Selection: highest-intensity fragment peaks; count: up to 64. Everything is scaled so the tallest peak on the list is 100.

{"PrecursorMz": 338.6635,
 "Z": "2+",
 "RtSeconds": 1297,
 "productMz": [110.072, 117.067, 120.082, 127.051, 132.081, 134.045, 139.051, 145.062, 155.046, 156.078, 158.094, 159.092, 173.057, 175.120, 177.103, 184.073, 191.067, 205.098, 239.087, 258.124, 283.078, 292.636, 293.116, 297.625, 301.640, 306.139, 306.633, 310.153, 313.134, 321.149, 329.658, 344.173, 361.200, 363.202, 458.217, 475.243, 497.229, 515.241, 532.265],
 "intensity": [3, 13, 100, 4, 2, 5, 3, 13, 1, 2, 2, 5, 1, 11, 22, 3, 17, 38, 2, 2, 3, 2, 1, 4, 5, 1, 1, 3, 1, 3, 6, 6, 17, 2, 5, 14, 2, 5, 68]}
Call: GSGNWR
Match probability: 99%
Modified residues: none; Molecular formula: C28H41N11O9; Error: +5.3 ppm; Explained intensity: 46%; Cleavages seen: 5 of 5; Protein match: LLGL scribble cell polarity complex component 2 (LLGL2, Q6P1M3); Order taken from the database: none
Annotation:
117.067	a_2
127.051	b_2-H2O
145.062	b_2
158.094	y_1-NH3
159.092	imm. W
175.120	y_1
184.073	b_3-H2O
258.124	y_4-NH3++
301.640	y_5-NH3++
310.153	y_5++
329.658	prec-H2O++
344.173	y_2-NH3
361.200	y_2
458.217	y_3-NH3
475.243	y_3
515.241	y_4-NH3
532.265	y_4

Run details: Sample from Homo sapiens. The digesting enzyme was trypsin. Fragmentation: HCD.